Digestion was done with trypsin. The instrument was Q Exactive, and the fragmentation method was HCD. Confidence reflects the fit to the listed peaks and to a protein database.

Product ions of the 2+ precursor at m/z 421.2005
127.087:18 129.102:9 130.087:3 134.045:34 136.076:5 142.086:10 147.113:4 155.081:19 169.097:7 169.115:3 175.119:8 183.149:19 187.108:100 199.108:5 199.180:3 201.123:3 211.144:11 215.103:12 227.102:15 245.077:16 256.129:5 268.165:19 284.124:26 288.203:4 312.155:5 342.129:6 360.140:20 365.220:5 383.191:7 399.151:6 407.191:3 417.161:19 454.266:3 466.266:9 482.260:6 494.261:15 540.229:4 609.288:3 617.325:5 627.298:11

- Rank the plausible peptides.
  - DVPLGPED 98%

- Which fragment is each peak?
  127.087 -> GP-CO internal | 134.045 -> y1+ | 155.081 -> GP internal | 183.149 -> PL-CO internal | 187.108 -> a2+ | 199.108 -> PE-CO internal | 211.144 -> PL internal | 215.103 -> b2+ | 227.102 -> PE internal | 245.077 -> y2-H2O+ | 268.165 -> PLG internal | 284.124 -> GPE internal | 312.155 -> b3+ | 342.129 -> y3-H2O+ | 360.140 -> y3+ | 365.220 -> PLGP internal | 399.151 -> y4-H2O+ | 417.161 -> y4+ | 454.266 -> a5+ | 482.260 -> b5+ | 494.261 -> PLGPE internal | 609.288 -> y6-H2O+ | 627.298 -> y6+